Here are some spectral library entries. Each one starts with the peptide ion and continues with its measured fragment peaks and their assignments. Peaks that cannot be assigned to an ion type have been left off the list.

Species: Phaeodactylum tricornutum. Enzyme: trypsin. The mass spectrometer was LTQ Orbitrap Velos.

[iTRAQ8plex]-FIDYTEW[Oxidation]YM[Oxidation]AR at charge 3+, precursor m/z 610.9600
136.075 (743) imm Y
452.278 (438) b1
556.253 (546) y4
565.364 (288) b2
604.955 (274) precursor-H2O^3
680.388 (999) b3
758.324 (545) y5
843.449 (537) b4
887.373 (493) y6
926.480 (161) b5-H2O
944.501 (209) b5
988.418 (283) y7
1073.542 (163) b6
Estimated confidence: probable, 90%

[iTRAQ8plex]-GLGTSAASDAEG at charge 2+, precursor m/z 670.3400
187.071 (750) y2-H2O
205.082 (407) y2
305.210 (257) intact tag
316.115 (184) int. DAE
403.146 (232) int. SDAE
633.384 (302) b4
661.337 (165) precursor-H2O^2
720.420 (199) b5
791.454 (721) b6
862.491 (943) b7
949.524 (402) b8
1064.551 (844) b9
1135.583 (999) b10
Estimated confidence: confident, 99%

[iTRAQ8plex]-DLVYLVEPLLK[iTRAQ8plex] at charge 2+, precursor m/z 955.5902
136.075 (119) imm Y
183.149 (64) int. PL-CO
211.144 (109) int. PL
229.118 (60) int. VE
305.210 (111) intact tag
326.170 (53) int. VEP
376.220 (55) int. LVY
420.236 (999) b1
451.314 (307) y1
505.323 (136) a2
533.320 (583) b2
564.396 (119) y2
604.393 (104) a3
632.388 (617) b3
767.458 (107) a4
774.536 (252) y4
795.451 (547) b4
903.570 (55) y5
908.536 (299) b5
1007.612 (93) b6
1136.649 (91) b7
Estimated confidence: confident, 99%

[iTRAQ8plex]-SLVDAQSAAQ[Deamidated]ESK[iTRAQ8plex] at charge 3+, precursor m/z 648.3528
101.071 (138) imm Q
201.087 (209) int. AQ[Deamidated]
305.209 (230) intact tag
392.241 (195) b1
451.315 (681) y1
505.326 (459) b2
538.347 (963) y2
604.394 (578) b3
667.389 (655) y3
719.421 (999) b4
778.422 (163) y4-H2O
790.458 (641) b5
796.432 (533) y4
867.469 (530) y5
918.515 (335) b6
987.539 (266) b7-H2O
1005.546 (155) b7
1025.537 (187) y7
Estimated confidence: confident, 99%